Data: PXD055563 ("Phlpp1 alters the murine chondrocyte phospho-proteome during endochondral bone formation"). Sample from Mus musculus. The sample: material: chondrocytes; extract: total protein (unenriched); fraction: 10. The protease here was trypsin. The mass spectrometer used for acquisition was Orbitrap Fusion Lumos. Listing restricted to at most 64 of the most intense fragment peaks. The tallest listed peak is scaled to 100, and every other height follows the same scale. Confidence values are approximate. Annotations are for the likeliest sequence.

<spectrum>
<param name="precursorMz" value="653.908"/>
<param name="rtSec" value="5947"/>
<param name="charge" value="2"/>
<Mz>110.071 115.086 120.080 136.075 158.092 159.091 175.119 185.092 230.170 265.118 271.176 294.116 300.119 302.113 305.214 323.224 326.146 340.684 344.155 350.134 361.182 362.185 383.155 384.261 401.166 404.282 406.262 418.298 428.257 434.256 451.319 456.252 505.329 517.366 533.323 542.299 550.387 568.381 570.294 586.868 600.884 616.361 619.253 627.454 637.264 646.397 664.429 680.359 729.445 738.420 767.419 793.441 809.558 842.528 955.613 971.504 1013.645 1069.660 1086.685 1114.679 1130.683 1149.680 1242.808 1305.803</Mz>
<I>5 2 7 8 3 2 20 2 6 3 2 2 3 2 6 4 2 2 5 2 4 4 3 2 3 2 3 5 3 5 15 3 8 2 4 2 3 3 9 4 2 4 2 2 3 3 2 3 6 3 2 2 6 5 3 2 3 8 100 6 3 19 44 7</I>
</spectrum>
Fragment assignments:
175.12,y1 +R
627.45,y5
434.26,b1 +(+304.21)-E
533.32,b2 +V
680.36,b3 +M(+15.99)
793.44,b4 +L
158.09,y1-NH3
271.18,y2-NH3
384.26,y3-NH3
809.56,y7-CH4SO
616.36,b3-CH4SO
729.45,b4-CH4SO
842.53,b5-CH4SO
955.61,b6-CH4SO
1114.68,b7-H2O
406.26,a1
505.33,a2
305.21,whole tag
Candidates, best first:
- (+304.21)-EVM(+15.99)LILIR | 90%
Mods: a TMTpro tag on the N-terminus and oxidation on M3
Formula: C53[13C]7H108N12[15N]2O15S
Intensity explained: 21%
Bond coverage: 5 of 7
Source protein: Splicing factor 3B subunit 1 (Sf3b1, Q99NB9)
Location: 768-775
Taxon: Mus musculus
Precursor neutral mass: 1305.801 Da
Order not shown by the fragments: none